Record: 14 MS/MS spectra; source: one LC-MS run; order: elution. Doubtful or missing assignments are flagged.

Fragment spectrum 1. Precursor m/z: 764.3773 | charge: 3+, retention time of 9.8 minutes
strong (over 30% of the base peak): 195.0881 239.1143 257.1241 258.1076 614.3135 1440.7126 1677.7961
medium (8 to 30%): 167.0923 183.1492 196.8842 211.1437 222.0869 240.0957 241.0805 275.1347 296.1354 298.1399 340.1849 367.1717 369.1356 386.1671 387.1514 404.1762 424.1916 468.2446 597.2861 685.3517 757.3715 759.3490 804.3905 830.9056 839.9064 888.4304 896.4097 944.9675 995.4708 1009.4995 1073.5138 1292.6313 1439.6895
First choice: THGAGPTHHVGKEPEAAPIEQQ
Est. probability: 99%
Not ruled out: none close
From protein: Catalase-peroxidase (katG, A0A8S8ZXI8)
Measured neutral mass: 2290.110 Da
Peak annotations:
275.1347 y2
404.1762 y3
614.3135 y5
685.3517 y6
239.1143 b2
296.1354 b3
367.1717 b4
424.1916 b5
759.3490 b8
896.4097 b9
995.4708 b10
1677.7961 b17
257.1241 y2-H2O
258.1076 y2-NH3
386.1671 y3-H2O
387.1514 y3-NH3
597.2861 y5-NH3
1292.6313 b13-NH3
830.9056 b17-NH3++
167.0923 int HG-CO
183.1492 int PI-CO
195.0881 int HG
211.1437 int PI
298.1399 int PEA
340.1849 int PIE
468.2446 int PIEQ

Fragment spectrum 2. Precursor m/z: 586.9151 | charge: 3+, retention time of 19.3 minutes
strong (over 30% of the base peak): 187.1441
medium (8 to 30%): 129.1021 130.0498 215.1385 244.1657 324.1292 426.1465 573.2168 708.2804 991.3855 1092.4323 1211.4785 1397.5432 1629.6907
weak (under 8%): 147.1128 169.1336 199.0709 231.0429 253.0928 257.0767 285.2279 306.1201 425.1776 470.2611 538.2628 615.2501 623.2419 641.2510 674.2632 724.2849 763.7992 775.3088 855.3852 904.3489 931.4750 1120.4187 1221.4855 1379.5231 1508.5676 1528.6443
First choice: TLADHTSETTFC(gsh)K
Est. probability: 35%
Not ruled out: another sequence or form (65%)
Measured neutral mass: 1757.723 Da
Peak annotations:
147.1128 y1
904.3489 y5
1120.4187 y7
1221.4855 y8
215.1385 b2
538.2628 b5
855.3852 b8
129.1021 y1-H2O
763.7992 y11-H2O++
187.1441 a2
324.1292 int ADH
425.1776 int ADHT

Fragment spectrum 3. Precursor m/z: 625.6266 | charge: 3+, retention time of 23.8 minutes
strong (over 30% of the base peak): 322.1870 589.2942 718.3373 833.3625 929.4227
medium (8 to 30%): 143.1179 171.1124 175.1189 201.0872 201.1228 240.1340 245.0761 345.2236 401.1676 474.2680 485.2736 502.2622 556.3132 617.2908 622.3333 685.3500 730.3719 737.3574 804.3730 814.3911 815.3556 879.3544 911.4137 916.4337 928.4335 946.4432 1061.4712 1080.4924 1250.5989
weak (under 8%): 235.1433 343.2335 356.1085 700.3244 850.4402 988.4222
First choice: KQQ(deam)VAEEDIDEDEAVR
Est. probability: 70%
Not ruled out: KQ(deam)QVAEEDIDEDEAVR (30%)
Localization is not certain.
From protein: DUF7721 domain-containing protein (SMACR_00186, A0A8S9A4J2)
Measured neutral mass: 1873.858 Da
Peak annotations (best match):
175.1189 y1
345.2236 y3
474.2680 y4
589.2942 y5
718.3373 y6
833.3625 y7
946.4432 y8
1061.4712 y9
485.2736 b4
556.3132 b5
685.3500 b6
814.3911 b7
929.4227 b8
700.3244 y6-H2O
815.3556 y7-H2O
928.4335 y8-H2O
240.1340 b2-NH3
911.4137 b8-H2O
143.1179 int VA-CO
171.1124 int VA
201.0872 int AE
245.0761 int ED

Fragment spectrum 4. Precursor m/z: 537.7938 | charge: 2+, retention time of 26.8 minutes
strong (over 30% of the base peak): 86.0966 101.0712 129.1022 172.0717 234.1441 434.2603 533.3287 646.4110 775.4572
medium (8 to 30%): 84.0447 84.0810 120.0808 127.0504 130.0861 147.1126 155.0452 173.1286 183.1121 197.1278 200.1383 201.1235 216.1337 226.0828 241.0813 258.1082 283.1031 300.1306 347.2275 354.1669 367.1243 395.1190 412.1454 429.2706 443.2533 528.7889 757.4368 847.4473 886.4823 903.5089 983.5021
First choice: GNQELVSLSK
Est. probability: 99%
Not ruled out: none close
From protein: Amine oxidase domain-containing protein (SMACR_02507, A0A8S8ZV60)
Measured neutral mass: 1073.573 Da
Peak annotations:
147.1126 y1
234.1441 y2
347.2275 y3
434.2603 y4
533.3287 y5
646.4110 y6
775.4572 y7
903.5089 y8
172.0717 b2
300.1306 b3
129.1022 y1-H2O
130.0861 y1-NH3
216.1337 y2-H2O
757.4368 y7-H2O
886.4823 y8-NH3
443.2533 y8-H2O++
155.0452 b2-NH3
283.1031 b3-NH3
412.1454 b4-NH3
528.7889 prec-H2O++
173.1286 int SL-CO
183.1121 int SL-H2O
201.1235 int SL
258.1082 int QE
84.0447 Imm-E-H2O
84.0810 Imm-K-NH3
86.0966 Imm-L/I
101.0712 Imm-Q

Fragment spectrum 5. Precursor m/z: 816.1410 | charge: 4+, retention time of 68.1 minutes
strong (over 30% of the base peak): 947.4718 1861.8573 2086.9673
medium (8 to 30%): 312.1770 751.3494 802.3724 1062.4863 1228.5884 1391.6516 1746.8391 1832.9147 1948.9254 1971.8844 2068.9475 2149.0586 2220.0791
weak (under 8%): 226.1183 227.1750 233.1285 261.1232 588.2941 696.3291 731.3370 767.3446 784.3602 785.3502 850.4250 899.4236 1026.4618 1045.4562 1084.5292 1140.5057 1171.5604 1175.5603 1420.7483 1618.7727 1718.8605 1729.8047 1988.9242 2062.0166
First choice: TLWNSEAPYIPQN(deam)QNLYGSHPVYFEHR
Est. probability: 75%
Not ruled out: TLWNSEAPYIPQ(deam)NQNLYGSHPVYFEHR (10%); TLWNSEAPYIPQNQ(deam)NLYGSHPVYFEHR (5%)
Localization is not certain.
From protein: alpha-glucosidase (SMACR_08660, A0A8S8ZKC9)
Measured neutral mass: 3260.535 Da
Peak annotations (best match):
312.1770 y2
588.2941 y4
751.3494 y5
850.4250 y6
947.4718 y7
1084.5292 y8
1171.5604 y9
1228.5884 y10
1391.6516 y11
696.3291 y11++
1618.7727 y13
1746.8391 y14
1861.8573 y15
2086.9673 y17
731.3370 b6
802.3724 b7
899.4236 b8
1062.4863 b9
1175.5603 b10
1729.8047 y14-NH3
2068.9475 y17-H2O
784.3602 b7-H2O
785.3502 b7-NH3
1045.4562 b9-NH3
226.1183 int PQ
233.1285 int PY-CO
261.1232 int PY

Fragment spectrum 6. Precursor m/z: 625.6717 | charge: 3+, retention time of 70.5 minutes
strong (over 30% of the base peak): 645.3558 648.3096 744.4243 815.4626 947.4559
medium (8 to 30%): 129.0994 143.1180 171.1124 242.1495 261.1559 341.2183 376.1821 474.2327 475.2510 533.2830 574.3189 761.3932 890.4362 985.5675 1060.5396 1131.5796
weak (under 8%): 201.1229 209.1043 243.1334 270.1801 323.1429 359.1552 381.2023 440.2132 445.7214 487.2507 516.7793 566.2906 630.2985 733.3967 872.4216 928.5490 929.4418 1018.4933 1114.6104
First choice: AHGGPIDIEGIAVAVVN(deam)NK
Est. probability: 95%
Not ruled out: none close
From protein: Pathogen-related protein (SMACR_04517, A0A8S8ZL41)
Measured neutral mass: 1873.993 Da
Peak annotations:
261.1559 y2
376.1821 y3
475.2510 y4
574.3189 y5
645.3558 y6
744.4243 y7
815.4626 y8
928.5490 y9
985.5675 y10
1114.6104 y11
209.1043 b2
323.1429 b4
533.2830 b6
648.3096 b7
761.3932 b8
381.2023 b8++
890.4362 b9
445.7214 b9++
947.4559 b10
474.2327 b10++
1060.5396 b11
1131.5796 b12
566.2906 b12++
359.1552 y3-NH3
630.2985 b7-H2O
872.4216 b9-H2O
929.4418 b10-H2O
733.3967 a8
143.1180 int GI-CO
171.1124 int GI
242.1495 int GIA
243.1334 int IE
270.1801 int VAV
341.2183 int GIAV

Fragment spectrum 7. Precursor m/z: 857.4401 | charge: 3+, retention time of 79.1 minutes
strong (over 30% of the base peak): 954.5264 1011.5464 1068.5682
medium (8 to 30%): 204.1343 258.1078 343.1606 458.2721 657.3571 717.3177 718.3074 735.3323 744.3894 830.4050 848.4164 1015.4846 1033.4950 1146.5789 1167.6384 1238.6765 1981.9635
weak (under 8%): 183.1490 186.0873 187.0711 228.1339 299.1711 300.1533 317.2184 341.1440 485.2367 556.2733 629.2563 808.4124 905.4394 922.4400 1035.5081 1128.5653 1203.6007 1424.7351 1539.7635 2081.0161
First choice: QFTETGAIGQIGEAVGGPLSSD(-h2o)GVIGK
Est. probability: 70%
Not ruled out: QFTETGAIGQIGEAVGGPLSS(-h2o)DGVIGK (15%); another sequence or form (15%)
Localization is not certain.
From protein: Uncharacterized protein (SMACR_04724, A0A8S8ZL00)
Measured neutral mass: 2569.298 Da
Peak annotations (best match):
204.1343 y2
317.2184 y3
657.3571 y7
744.3894 y8
954.5264 y10
1011.5464 y11
1068.5682 y12
1167.6384 y13
1238.6765 y14
1424.7351 y16
735.3323 b7
848.4164 b8
905.4394 b9
1033.4950 b10
1146.5789 b11
1203.6007 b12
717.3177 b7-H2O
718.3074 b7-NH3
830.4050 b8-H2O
1015.4846 b10-H2O
1128.5653 b11-H2O
186.0873 int GQ
187.0711 int GE
228.1339 int AVG
258.1078 int GEA
299.1711 int IGQ
300.1533 int IGE
341.1440 int SD(-h2o)GV

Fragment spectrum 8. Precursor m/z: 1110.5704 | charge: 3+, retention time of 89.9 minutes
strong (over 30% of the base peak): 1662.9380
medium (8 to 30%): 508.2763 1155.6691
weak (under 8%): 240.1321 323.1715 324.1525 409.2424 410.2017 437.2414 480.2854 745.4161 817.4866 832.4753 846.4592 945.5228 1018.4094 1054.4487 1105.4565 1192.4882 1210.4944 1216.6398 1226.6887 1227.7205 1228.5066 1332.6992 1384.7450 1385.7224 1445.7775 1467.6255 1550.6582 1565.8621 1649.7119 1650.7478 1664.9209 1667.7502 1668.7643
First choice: SGGP(ox)M(ox)FGSTSLSSPAATVPPELAPLVTSQQAIAK
Est. probability: 35%
Not ruled out: another sequence or form (65%)
Measured neutral mass: 3328.689 Da
Peak annotations:
745.4161 y7
846.4592 y8
945.5228 y9
1155.6691 y11
1226.6887 y12
1565.8621 y15
1662.9380 y16
1332.6992 y27++
1054.4487 b11
1228.5066 b13
1467.6255 b16
1667.7502 b18
1210.4944 b13-H2O
1550.6582 b17-H2O
1649.7119 b18-H2O
240.1321 int PAA
324.1525 int PPE
508.2763 int PPELA
1668.7643 b18 isotope

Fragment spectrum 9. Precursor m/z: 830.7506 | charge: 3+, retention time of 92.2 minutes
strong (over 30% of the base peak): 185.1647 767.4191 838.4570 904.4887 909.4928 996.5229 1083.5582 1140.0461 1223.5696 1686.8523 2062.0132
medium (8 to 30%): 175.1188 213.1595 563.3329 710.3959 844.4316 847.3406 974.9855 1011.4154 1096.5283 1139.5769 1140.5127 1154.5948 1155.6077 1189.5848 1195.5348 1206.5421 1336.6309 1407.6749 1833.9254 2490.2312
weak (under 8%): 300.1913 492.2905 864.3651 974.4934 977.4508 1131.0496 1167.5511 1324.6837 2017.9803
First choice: unassigned
Measured neutral mass: 2489.230 Da

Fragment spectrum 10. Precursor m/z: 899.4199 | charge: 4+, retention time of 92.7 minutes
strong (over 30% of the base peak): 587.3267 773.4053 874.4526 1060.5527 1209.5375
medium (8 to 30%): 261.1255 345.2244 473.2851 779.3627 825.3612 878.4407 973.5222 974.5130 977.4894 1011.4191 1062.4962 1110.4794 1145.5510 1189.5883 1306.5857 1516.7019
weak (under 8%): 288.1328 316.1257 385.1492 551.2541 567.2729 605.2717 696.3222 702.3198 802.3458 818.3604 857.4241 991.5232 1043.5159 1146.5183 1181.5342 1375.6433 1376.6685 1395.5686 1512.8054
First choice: LM(ox)FGTDHPFFPPLGSDEEGEWESVTWNGAAVR
Est. probability: 90%
Not ruled out: none close
From protein: Amidohydrolase-related domain-containing protein (SMACR_02181, A0A8S8ZTF0)
Measured neutral mass: 3593.650 Da
Peak annotations:
345.2244 y3
473.2851 y5
587.3267 y6
773.4053 y7
874.4526 y8
973.5222 y9
1060.5527 y10
1189.5883 y11
261.1255 b2
818.3604 b7
1209.5375 b10
605.2717 b10++
1306.5857 b11
702.3198 b12++
1110.4794 b20++
857.4241 y8-NH3
1043.5159 y10-NH3
288.1328 int TW
567.2729 int PPLGSD

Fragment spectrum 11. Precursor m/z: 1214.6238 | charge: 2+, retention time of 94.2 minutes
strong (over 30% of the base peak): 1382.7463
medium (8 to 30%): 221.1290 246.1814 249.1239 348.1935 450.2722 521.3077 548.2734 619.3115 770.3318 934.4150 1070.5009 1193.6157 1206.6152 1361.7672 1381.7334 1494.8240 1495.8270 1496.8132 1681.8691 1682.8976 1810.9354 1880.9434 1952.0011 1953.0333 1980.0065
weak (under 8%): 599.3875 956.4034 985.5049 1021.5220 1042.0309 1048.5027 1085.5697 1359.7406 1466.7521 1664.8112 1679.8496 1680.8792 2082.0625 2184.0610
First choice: not identified
Measured neutral mass: 2427.233 Da

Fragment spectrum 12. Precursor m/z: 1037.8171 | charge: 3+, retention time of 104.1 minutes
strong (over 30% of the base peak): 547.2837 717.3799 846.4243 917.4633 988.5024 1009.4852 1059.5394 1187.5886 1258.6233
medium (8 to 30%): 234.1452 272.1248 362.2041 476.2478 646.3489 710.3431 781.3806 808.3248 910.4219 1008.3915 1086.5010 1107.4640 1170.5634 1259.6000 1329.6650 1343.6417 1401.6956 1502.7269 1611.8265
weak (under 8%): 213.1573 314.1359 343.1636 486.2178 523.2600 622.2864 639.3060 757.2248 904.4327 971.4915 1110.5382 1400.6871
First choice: AAEIAS(ph)NAAEVTTETATAAAQAAAEAVANGASK
Est. probability: 95%
Not ruled out: none close
From protein: thioredoxin-dependent peroxiredoxin (SMACR_05546, A0A8S8ZXN1)
Measured neutral mass: 3110.429 Da
Peak annotations:
234.1452 y2
362.2041 y4
476.2478 y5
547.2837 y6
646.3489 y7
717.3799 y8
846.4243 y9
917.4633 y10
988.5024 y11
1059.5394 y12
1187.5886 y13
1258.6233 y14
1329.6650 y15
1400.6871 y16
272.1248 b3
808.3248 b8
1008.3915 b10
1107.4640 b11
971.4915 y11-NH3
1170.5634 y13-NH3
639.3060 b7-H3PO4
710.3431 b8-H3PO4
781.3806 b9-H3PO4
910.4219 b10-H3PO4
1009.4852 b11-H3PO4
1110.5382 b12-H3PO4
1401.6956 y16 isotope

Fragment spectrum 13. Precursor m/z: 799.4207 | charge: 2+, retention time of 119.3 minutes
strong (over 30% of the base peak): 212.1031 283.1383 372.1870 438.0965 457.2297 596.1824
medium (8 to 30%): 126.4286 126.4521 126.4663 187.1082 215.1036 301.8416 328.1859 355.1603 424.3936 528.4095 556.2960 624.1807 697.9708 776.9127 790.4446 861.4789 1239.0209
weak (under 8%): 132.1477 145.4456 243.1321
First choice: DVLEVLDESLIPNAA
Est. probability: 90%
Not ruled out: none close
From protein: 14-3-3 domain-containing protein (SMACR_04577, A0A8S9A2I6)
Measured neutral mass: 1596.827 Da
Peak annotations:
372.1870 y4
215.1036 b2
328.1859 b3
457.2297 b4
556.2960 b5
355.1603 y4-NH3
187.1082 a2
283.1383 int PNA

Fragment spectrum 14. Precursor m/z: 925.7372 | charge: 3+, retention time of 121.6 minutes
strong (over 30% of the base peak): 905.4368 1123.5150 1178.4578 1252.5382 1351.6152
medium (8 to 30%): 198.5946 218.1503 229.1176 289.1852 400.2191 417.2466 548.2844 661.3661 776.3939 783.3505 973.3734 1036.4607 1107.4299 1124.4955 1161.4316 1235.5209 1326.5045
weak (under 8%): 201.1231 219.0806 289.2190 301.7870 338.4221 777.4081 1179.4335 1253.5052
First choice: EASNEDEFGGAAFVVESMEDLMQAAK
Est. probability: 90%
Not ruled out: none close
From protein: VOC domain-containing protein (SMACR_03010, A0A8S8ZFN0)
Measured neutral mass: 2774.190 Da
Peak annotations:
218.1503 y2
289.1852 y3
417.2466 y4
548.2844 y5
661.3661 y6
776.3939 y7
905.4368 y8
1036.4607 y9
1123.5150 y10
1252.5382 y11
1351.6152 y12
1107.4299 b11
1178.4578 b12
201.1231 y2-NH3
400.2191 y4-NH3
1235.5209 y11-NH3
1161.4316 b12-NH3
219.0806 int SM
229.1176 int VE

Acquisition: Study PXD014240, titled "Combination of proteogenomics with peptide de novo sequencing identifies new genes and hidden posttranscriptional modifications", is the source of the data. Organism: Sordaria macrospora. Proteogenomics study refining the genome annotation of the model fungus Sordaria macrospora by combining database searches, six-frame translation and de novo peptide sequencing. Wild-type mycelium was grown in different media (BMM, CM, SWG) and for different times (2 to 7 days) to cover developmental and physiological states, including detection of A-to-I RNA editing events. Conditions of this sample: strain: R19027 (wild type); genotype: wild type; genome: PRJNA391581; material: mycelium; time: 7 days; medium: BMM liquid medium; method: trypsin digestion, pH 8. Proteins were subjected to digestion with trypsin.